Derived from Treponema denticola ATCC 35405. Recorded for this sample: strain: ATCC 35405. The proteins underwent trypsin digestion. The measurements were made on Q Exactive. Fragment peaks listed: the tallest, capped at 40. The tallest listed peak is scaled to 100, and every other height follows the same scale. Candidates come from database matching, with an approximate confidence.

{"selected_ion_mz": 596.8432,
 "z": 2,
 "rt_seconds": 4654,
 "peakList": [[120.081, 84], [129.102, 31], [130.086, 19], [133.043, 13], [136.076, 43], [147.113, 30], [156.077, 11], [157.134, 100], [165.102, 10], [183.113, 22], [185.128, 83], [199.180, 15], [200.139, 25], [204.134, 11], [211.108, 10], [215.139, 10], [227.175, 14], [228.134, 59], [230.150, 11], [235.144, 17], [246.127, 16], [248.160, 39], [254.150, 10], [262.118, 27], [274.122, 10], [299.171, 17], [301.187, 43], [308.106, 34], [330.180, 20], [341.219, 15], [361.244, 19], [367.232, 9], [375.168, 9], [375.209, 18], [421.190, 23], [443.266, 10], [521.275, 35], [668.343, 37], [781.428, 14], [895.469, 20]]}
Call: LALNLFC(+57.02)ITK
Assignment confidence: 0.99
Modified residues: carbamidomethylation on C7
Monoisotopic mass: 1191.6686 Da
Mass error: +2.7 ppm
Backbone bonds with an ion: 8 of 9
Precursor neutral mass: 1191.672 Da
Residues the ladder does not order: L1-A2
Fragment annotation: [(120.081, "imm F"), (129.102, "y1-H2O"), (130.086, "y1-NH3"), (133.043, "imm C(cam)"), (147.113, "y1"), (157.134, "a2"), (185.128, "b2"), (200.139, "LN-CO internal"), (215.139, "IT internal"), (228.134, "LN internal"), (230.150, "y2-H2O"), (246.127, "C(+57.02)I-CO internal"), (248.160, "y2"), (274.122, "C(+57.02)I internal"), (299.171, "ALN internal"), (308.106, "FC(+57.02) internal"), (341.219, "LNL internal"), (361.244, "y3"), (375.168, "C(+57.02)IT internal"), (421.190, "LFC(+57.02) internal"), (521.275, "y4"), (668.343, "y5"), (781.428, "y6"), (895.469, "y7")]